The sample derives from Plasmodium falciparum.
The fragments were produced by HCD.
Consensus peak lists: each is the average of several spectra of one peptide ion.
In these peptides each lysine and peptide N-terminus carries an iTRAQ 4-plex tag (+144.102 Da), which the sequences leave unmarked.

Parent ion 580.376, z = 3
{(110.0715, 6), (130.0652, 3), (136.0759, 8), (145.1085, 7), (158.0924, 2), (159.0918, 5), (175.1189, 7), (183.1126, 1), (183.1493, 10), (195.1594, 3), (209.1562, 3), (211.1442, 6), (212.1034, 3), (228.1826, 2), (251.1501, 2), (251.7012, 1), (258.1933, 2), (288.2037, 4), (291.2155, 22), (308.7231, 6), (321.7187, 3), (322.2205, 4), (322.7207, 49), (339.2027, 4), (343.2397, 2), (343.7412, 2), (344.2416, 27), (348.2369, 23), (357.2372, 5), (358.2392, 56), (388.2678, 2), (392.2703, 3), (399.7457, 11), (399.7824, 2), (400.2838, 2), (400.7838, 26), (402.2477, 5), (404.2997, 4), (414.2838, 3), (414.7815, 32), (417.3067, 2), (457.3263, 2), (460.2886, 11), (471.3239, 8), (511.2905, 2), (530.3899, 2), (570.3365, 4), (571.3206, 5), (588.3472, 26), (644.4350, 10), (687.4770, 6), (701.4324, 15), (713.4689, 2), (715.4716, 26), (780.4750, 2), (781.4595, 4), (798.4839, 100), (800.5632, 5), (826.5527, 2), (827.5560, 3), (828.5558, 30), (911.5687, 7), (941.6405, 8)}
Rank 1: KLNALIPLQTALR 0.99
Mods: only the fixed ones | Formula: C74[13C]6H143N21[15N]2O19 | Explained intensity: 71% | Bond coverage: 11 of 12
Ion assignments: 175.1189 = y1+, 288.2037 = y2+, 460.2886 = y4+, 588.3472 = y5+, 701.4324 = y6+, 798.4839 = y7+, 399.7457 = y7++, 911.5687 = y8+, 417.3067 = b1+, 209.1562 = b1++, 530.3899 = b2+, 644.4350 = b3+, 322.7207 = b3++, 715.4716 = b4+, 358.2392 = b4++, 828.5558 = b5+, 414.7815 = b5++, 941.6405 = b6+, 471.3239 = b6++, 158.0924 = y1-NH3+, 570.3365 = y5-H2O+, 571.3206 = y5-NH3+, 780.4750 = y7-H2O+, 781.4595 = y7-NH3+, 687.4770 = a4+, 800.5632 = a5+, 183.1493 = int IP-CO, 211.1442 = int IP, 339.2027 = int PLQ, 511.2905 = int PLQTA, 145.1085 = tag ion